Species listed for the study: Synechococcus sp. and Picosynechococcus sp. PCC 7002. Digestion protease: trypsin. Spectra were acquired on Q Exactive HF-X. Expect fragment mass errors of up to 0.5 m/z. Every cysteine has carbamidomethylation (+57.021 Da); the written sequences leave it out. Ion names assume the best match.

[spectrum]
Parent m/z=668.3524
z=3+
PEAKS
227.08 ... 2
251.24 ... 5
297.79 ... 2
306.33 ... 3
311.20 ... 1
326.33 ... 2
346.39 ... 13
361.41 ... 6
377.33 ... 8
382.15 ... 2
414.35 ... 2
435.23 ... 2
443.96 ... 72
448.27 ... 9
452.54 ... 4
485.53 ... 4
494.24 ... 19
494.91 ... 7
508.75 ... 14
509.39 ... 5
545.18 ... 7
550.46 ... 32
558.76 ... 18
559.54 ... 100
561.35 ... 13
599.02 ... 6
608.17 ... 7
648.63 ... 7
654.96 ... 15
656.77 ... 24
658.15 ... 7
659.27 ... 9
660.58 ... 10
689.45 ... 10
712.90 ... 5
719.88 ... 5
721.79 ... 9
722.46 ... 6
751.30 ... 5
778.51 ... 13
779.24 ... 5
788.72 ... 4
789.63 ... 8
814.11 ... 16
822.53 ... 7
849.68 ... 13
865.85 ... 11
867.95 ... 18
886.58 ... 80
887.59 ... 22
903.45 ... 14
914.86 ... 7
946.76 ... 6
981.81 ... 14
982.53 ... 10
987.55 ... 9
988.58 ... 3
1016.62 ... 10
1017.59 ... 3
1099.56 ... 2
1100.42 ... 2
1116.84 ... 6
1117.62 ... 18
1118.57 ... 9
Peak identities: b2 (251.24); y2 (306.33); y3 (377.33); b3 (414.35); y8 2+ (443.96); y4 (448.27); y9 2+ (494.24); b9 2+ (508.75); b10-H2O 2+ (550.46); b10 2+ (559.54); y5 (561.35); b11-H2O 2+ (599.02); y6 (660.58); b13-H2O 2+ (712.90); b13 2+ (721.79); b14 2+ (778.51); b15 2+ (814.11); b16 2+ (849.68); y16-H2O 2+ (867.95); y8 (886.58); y8 M+1 (887.59); b8 (903.45); y9 (987.55); y9 M+1 (988.58); b9 (1016.62); b9 M+1 (1017.59); b10-H2O (1099.56); b10 (1117.62); b10 M+1 (1118.57)
Potential peptides:
* IHYAYPTGLTPEVIAAMR: very high
Molecular formula: C92H143N23O25S
Calculated monoisotopic mass: 2002.0346 Da
Bond coverage: 10 of 17
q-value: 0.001
From protein: Ribosomal protein uS12 methylthiotransferase RimO (rimO, B1XPZ7)
Location: 230-247
Order not shown by the fragments: I1-H2, A4-G8, P11-E12, M17-R18